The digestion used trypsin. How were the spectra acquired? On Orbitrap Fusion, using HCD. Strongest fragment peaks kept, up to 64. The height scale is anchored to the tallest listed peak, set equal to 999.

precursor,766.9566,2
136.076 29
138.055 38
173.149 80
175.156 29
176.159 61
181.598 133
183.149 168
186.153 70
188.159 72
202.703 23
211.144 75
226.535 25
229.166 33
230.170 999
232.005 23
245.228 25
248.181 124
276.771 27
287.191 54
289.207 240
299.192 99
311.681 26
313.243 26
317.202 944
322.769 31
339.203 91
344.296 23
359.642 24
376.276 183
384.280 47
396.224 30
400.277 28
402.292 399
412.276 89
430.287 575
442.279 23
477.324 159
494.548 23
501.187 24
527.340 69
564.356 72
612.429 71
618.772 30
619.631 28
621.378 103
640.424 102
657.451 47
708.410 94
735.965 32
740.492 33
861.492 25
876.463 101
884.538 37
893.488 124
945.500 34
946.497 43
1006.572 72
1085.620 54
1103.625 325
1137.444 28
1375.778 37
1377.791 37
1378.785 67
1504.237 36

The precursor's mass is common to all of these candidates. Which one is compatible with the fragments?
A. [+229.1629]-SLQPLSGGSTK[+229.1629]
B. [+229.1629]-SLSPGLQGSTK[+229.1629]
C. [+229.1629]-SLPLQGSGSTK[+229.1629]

Which one? C, [+229.1629]-SLPLQGSGSTK[+229.1629].

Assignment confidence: 99%
Peaks accounted for: 183.149 -> internal LP-28; 211.144 -> internal LP; 230.170 -> whole tag; 289.207 -> a(1); 317.202 -> b(1); 339.203 -> internal PLQ; 376.276 -> y(1); 396.224 -> internal PLQG; 402.292 -> a(2); 412.276 -> b(2)-18; 430.287 -> b(2); 477.324 -> y(2); 527.340 -> b(3); 564.356 -> y(3); 612.429 -> a(4); 621.378 -> y(4); 640.424 -> b(4); 708.410 -> y(5); 876.463 -> y(7)-17; 893.488 -> y(7); 1006.572 -> y(8); 1085.620 -> y(9)-18; 1103.625 -> y(9)